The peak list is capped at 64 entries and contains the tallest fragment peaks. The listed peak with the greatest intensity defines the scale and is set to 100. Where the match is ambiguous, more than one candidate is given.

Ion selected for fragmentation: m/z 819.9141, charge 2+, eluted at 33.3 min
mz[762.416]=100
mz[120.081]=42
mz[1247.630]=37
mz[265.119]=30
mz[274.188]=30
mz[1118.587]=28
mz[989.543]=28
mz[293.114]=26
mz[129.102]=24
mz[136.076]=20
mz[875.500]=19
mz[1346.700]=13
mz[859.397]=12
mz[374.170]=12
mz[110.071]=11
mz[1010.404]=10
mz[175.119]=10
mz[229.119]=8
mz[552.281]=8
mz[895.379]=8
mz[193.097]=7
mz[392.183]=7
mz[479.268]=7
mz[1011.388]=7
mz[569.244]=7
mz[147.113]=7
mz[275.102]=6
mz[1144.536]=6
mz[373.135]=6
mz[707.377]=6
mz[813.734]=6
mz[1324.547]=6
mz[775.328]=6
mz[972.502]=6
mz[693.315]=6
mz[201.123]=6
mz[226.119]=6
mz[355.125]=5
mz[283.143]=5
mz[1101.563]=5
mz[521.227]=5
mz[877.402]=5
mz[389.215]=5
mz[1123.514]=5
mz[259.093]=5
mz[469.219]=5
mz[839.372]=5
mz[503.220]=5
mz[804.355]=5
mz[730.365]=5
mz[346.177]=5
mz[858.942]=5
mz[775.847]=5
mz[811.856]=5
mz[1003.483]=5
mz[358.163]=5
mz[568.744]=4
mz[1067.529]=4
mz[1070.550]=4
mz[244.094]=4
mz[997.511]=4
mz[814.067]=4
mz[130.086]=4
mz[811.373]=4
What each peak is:
* 175.12 = y1
* 274.19 = y2
* 389.22 = y3
* 552.28 = y4
* 762.42 = y6
* 875.50 = y7
* 989.54 = y8
* 1118.59 = y9
* 1247.63 = y10
* 1346.70 = y11
* 293.11 = b2
* 392.18 = b3
* 521.23 = b4
* 877.40 = b7
* 1101.56 = y9-NH3
* 275.10 = b2-H2O
* 374.17 = b3-H2O
* 503.22 = b4-H2O
* 265.12 = a2
* 201.12 = internal VE-CO
* 229.12 = internal VE
* 244.09 = internal EN
* 259.09 = internal EE
* 355.13 = internal EEN-H2O
* 358.16 = internal VEE
* 373.14 = internal EEN
* 136.08 = imm. Y
First choice: EYVEENLPIYDVR 0.90
Chemical formula: C74H111N17O25
Mass error: +12.2 ppm
Share of listed intensity explained: 61%
Backbone bonds with an ion: 10 of 12
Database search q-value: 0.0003
From protein: ATP-dependent 6-phosphofructokinase (pfkA, F0RIS0)
Order taken from the database: E1-Y2, P8-I9

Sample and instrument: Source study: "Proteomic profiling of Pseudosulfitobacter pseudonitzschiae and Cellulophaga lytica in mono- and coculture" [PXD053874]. The study's record names Cellulophaga lytica and Pseudosulfitobacter pseudonitzschiae. Experimental condition: material: cells from agar colonies; medium: RMAR agar (1.2% agar). Protein cleavage by trypsin. Spectra were acquired by HCD fragmentation; the instrument was Orbitrap Exploris 480.